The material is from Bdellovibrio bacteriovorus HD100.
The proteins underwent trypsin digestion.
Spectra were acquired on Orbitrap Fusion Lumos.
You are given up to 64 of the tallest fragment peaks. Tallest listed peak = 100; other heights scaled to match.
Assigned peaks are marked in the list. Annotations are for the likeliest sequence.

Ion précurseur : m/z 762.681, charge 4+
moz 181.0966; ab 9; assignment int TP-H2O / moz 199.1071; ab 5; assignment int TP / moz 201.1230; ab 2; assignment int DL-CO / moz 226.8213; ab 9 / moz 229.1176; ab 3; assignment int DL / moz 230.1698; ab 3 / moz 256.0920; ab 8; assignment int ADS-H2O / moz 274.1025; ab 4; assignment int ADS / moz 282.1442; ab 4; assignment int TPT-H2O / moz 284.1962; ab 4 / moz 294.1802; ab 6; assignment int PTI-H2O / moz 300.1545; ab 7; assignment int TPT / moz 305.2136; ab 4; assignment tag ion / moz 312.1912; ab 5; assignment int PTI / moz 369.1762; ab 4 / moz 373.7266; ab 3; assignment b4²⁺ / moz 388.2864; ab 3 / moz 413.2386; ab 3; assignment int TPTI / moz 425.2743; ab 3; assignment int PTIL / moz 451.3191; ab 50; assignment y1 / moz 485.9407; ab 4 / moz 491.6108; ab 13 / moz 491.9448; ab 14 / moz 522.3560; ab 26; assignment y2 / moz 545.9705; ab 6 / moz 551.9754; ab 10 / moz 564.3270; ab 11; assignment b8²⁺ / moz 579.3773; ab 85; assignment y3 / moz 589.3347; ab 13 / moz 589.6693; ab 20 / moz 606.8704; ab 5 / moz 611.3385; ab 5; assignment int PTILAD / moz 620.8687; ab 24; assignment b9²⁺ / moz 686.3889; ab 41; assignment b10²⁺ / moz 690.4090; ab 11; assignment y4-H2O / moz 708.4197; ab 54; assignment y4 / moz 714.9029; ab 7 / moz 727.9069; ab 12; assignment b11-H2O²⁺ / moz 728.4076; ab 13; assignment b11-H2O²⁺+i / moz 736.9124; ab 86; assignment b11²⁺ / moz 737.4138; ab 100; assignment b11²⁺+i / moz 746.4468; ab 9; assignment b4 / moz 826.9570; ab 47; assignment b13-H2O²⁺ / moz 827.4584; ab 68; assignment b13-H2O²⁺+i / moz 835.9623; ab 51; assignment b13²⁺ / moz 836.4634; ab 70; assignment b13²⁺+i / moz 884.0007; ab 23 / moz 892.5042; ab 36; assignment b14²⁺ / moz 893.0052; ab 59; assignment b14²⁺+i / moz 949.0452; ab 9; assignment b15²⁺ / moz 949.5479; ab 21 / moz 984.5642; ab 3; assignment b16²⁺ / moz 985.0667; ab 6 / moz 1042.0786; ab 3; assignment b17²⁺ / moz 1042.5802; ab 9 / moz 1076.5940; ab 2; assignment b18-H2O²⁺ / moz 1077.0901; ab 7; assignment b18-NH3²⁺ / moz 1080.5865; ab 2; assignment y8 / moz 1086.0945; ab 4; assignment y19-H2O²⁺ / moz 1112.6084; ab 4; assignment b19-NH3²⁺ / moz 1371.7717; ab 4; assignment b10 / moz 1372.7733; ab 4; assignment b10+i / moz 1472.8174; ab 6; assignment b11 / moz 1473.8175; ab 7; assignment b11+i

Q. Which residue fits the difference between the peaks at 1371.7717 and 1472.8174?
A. For a gap of 101.0457, the match is threonine (T), with residue mass 101.0477.

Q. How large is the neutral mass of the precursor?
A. Mass (neutral) 3046.695 Da, computed as (m/z − 1.00728) × 4.

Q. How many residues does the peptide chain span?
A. The peptide is 24 residues long.

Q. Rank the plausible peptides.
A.
1. (tmtpro)-RLGDLPGNLMTPTILADSAVEGAK(tmtpro) (99%)